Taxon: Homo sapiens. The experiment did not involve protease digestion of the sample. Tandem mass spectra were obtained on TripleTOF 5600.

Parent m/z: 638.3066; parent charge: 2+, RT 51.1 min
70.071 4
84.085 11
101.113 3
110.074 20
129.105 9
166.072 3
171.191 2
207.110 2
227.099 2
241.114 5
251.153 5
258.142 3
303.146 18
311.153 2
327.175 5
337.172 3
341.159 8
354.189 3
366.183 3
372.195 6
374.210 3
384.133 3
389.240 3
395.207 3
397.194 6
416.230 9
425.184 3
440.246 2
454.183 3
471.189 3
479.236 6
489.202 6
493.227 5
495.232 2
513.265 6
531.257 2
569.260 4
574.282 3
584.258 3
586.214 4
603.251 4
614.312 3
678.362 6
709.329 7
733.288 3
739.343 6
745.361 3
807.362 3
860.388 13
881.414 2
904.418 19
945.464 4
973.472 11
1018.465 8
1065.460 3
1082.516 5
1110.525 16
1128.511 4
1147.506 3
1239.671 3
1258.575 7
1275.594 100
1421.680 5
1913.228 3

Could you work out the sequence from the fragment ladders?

The precursor ion (m/z 638.3066, charge 2+) has a neutral mass of 1274.599 Da.

The y-ion series, read from the C-terminus, with a start of 19.018 (water plus a proton):
y2 303.146: +284.128 = possibly F + H (order not shown)
y3 416.230: +113.084 = L/I
y4 531.257: +115.027 = D
y6 807.362: +276.105 = possibly E + F (order not shown)
y7 904.418: +97.056 = P
y8 1018.465: +114.047 = N
y9 1147.506: +129.041 = E
What remains between the final y ion and the whole peptide (MH+)? 128.10 = K

b series from the N-terminal end, starting value H+ (1.007):
b2 258.142: +257.135 = possibly A + W, or E + K, or R + T (order not shown)
b3 372.195: +114.053 = N
b? 745.361: +373.166 = a gap that this step does not resolve
b? 860.388: +115.027 = D
b? 973.472: +113.084 = L/I
b? 1110.525: +137.053 = H
From the last b ion up to MH+ less water: 147.07 = F

These singly charged ions give only part of the sequence: KENP<gap 276.105>DLHF. Leu and Ile weigh the same, so both are written L.

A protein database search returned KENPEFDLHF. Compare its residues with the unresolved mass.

276.105 Da is EF, whose residues add up to 276.111.
The peptide's calculated mass is 1274.593 Da.

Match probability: 0.99
Ion assignments: 110.074: imm H | 241.114: b2-NH3 | 258.142: b2 | 303.146: y2 | 366.183: internal DLH | 372.195: b3 | 416.230: y3 | 489.202: internal PEFD | 531.257: y4 | 739.343: internal PEFDLH | 745.361: b6 | 807.362: y6 | 860.388: b7 | 904.418: y7 | 945.464: a8 | 973.472: b8 | 1018.465: y8 | 1082.516: a9 | 1110.525: b9 | 1147.506: y9 | 1275.594: precursor